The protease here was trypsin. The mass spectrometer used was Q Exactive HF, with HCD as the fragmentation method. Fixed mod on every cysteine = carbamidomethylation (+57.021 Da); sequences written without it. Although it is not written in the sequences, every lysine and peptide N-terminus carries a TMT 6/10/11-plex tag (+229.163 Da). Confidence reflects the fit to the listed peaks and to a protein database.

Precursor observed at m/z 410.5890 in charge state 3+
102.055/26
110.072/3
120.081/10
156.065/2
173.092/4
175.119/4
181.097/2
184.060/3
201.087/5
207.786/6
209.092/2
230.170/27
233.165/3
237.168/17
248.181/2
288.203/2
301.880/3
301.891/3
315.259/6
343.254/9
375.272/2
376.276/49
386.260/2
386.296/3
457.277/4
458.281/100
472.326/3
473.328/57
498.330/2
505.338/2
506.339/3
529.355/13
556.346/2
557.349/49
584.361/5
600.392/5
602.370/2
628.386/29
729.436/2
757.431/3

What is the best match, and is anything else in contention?
LDVAEPK
Match confidence: very high

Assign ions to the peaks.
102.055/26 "E immonium"
110.072/3 "?"
120.081/10 "?"
156.065/2 "?"
173.092/4 "AE-CO internal"
175.119/4 "?"
181.097/2 "?"
184.060/3 "?"
201.087/5 "AE internal"
207.786/6 "?"
209.092/2 "?"
230.170/27 "cleaved tag"
233.165/3 "?"
237.168/17 "y(2)^2"
248.181/2 "?"
288.203/2 "?"
301.880/3 "?"
301.891/3 "?"
315.259/6 "a(1)"
343.254/9 "b(1)"
375.272/2 "?"
376.276/49 "y(1)"
386.260/2 "?"
386.296/3 "?"
457.277/4 "?"
458.281/100 "b(2)"
472.326/3 "?"
473.328/57 "y(2)"
498.330/2 "?"
505.338/2 "?"
506.339/3 "?"
529.355/13 "a(3)"
556.346/2 "?"
557.349/49 "b(3)"
584.361/5 "y(3)-H2O"
600.392/5 "a(4)"
602.370/2 "y(3)"
628.386/29 "b(4)"
729.436/2 "a(5)"
757.431/3 "b(5)"